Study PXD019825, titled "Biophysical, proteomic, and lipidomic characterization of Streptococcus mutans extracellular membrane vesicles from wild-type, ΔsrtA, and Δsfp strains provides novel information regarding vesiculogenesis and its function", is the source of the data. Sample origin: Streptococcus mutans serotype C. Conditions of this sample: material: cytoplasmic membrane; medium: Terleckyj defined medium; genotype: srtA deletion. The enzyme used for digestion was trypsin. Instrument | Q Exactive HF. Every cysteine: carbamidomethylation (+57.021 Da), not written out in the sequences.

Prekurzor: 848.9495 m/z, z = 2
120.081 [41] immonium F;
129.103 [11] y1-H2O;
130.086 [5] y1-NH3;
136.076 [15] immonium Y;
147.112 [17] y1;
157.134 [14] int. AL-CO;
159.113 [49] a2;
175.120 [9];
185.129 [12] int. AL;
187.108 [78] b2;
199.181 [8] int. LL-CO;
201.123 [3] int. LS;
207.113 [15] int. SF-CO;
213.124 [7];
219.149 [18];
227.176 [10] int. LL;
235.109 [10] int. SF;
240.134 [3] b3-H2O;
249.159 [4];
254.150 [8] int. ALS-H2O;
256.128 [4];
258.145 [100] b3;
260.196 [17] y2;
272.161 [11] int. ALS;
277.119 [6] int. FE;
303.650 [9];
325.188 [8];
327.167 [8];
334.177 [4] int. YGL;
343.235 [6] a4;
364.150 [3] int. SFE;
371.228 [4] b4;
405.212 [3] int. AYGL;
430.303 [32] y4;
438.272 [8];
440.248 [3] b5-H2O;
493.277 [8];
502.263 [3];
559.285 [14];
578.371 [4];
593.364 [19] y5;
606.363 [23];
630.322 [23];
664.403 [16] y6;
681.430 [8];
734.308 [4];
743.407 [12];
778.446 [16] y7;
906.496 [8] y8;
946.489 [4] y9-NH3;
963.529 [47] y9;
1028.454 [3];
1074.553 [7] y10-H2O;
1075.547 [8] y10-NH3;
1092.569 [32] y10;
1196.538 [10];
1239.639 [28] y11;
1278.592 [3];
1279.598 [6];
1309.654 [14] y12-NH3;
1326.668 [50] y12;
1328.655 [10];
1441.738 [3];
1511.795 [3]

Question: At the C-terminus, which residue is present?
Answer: K, that is, lysine.

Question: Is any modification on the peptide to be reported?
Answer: Negative.

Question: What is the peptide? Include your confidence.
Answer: SVALSFEGQNAYGLLK (almost certain, 99%)

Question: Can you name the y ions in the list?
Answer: y1, y2, y4, y5, y6, y7, y8, y9, y10, y11 and y12.

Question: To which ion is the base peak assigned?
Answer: m/z 258.145 is identified as b3, representing the first 3 residues (SVA), charge 1+.

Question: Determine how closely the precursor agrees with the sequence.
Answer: Theoretical m/z 848.9489; mass error +0.7 ppm.

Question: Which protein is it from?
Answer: Peptide chain release factor 2 (rf2, Q8DTK9), residues 136 to 151.